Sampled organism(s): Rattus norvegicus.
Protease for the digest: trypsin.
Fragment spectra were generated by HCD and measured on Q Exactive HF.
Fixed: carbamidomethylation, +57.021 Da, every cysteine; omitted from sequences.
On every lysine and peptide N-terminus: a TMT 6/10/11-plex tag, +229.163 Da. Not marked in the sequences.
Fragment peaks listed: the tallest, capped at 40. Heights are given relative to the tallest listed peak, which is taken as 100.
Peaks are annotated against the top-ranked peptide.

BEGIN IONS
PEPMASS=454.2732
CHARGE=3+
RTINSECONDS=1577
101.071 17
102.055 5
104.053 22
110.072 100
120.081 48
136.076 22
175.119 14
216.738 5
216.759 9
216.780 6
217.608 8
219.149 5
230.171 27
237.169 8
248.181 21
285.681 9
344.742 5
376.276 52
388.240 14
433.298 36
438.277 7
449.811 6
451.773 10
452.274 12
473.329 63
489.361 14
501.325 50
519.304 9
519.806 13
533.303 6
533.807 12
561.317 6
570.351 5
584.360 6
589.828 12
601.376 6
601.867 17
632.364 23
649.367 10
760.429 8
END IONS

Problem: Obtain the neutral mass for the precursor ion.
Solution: Multiplying (m/z − 1.00728) by 3 gives a neutral mass of 1359.798 Da.

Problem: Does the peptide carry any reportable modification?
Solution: Nope.

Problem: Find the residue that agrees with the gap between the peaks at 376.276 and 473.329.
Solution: Gap 97.053: proline (P), residue mass 97.053.

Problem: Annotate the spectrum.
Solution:
101.071,imm. Q
104.053,imm. M
230.171,tag ion
237.169,y2^2
376.276,y1
388.240,b2
473.329,y2
501.325,b3
584.360,y3-NH3
632.364,b4
760.429,b5

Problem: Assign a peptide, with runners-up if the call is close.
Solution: SALMQQPK
Confidence: near certain